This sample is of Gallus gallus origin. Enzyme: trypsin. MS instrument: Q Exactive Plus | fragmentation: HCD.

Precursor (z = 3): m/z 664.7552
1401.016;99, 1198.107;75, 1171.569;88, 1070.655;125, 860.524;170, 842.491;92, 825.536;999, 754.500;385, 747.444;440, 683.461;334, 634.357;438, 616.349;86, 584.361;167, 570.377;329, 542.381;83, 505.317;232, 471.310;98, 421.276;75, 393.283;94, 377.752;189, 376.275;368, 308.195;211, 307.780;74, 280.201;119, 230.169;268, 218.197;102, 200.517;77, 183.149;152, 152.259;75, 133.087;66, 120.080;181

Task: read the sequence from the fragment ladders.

The uncharged mass of the precursor at m/z 664.7552 (3+) is 1991.244 Da.

Series: y; read from: C-terminus; start: water plus a proton (19.018):
y1 376.275: +357.257 = K(+229.16)
y2 505.317: +129.042 = E
y3 634.357: +129.040 = E
y4 747.444: +113.087 = L/I
y5 860.524: +113.080 = L/I
y7 1070.655: +210.131 = a gap that could be L/I + P
Between the last y ion and the whole peptide (MH+): 921.60 = a stretch that the mass alone does not identify

Stepping through the b ions from the N-terminus, beginning from a proton (1.007):
b2 471.310: +470.303 = a gap that could be L/I + Q, after taking off the terminal +229.16
b3 570.377: +99.067 = V
b4 683.461: +113.084 = L/I
b5 754.500: +71.039 = A
b6 825.536: +71.036 = A

Between the cleavages of b 825.536 and y 1070.655, by the precursor mass: 97.07 = P

What the steps support is {470.303}VLAAP{210.131}LLEEK[TMT6plex]; they leave the rest open. Each L may be isoleucine.

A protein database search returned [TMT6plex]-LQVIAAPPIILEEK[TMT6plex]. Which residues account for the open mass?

470.303: [TMT6plex]-LQ, 470.306 by calculation
210.131: PI, 210.137 by calculation
Total: 1991.244 Da calculated, 1991.244 Da from the precursor.

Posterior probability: 0.99
Annotated peaks: 230.169 = whole tag | 308.195 = internal PPI | 376.275 = y1 | 421.276 = internal PPII | 471.310 = b2 | 505.317 = y2 | 542.381 = a3 | 570.377 = b3 | 584.361 = y8++ | 616.349 = y3-H2O | 634.357 = y3 | 683.461 = b4 | 747.444 = y4 | 754.500 = b5 | 825.536 = b6 | 860.524 = y5 | 1070.655 = y7